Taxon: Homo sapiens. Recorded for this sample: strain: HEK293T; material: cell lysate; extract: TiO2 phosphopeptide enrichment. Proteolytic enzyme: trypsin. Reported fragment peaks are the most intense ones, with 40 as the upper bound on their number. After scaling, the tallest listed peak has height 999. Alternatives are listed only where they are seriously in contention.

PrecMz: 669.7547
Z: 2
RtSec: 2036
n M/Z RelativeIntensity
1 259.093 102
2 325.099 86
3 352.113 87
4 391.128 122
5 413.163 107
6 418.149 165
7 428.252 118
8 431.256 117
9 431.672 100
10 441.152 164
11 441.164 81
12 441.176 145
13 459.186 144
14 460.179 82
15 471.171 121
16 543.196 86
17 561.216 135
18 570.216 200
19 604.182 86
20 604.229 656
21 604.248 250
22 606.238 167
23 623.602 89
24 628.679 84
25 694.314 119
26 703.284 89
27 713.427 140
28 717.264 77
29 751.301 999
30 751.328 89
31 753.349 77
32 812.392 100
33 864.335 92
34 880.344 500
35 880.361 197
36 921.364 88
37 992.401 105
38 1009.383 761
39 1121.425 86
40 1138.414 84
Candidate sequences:
- EAEEEFWY[Phospho]R | near certain, 99%
Chemical formula: C58H76N13O22P; Monoisotopic mass: 1337.4965 Da; Precursor mass error: -1.3 ppm; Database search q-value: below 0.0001; Protein match: NADH dehydrogenase [ubiquinone] 1 beta subcomplex subunit 9 (NDUFB9, Q9Y6M9); Residues: 66-74; Organism: Homo sapiens
Ions assigned:
259.09  int(EE)
418.15  y2+
431.67  y5-H2O++
441.16  b4-H2O+
604.23  y3+
751.30  y4+
880.34  y5+
921.36  b7+
1009.38  y6+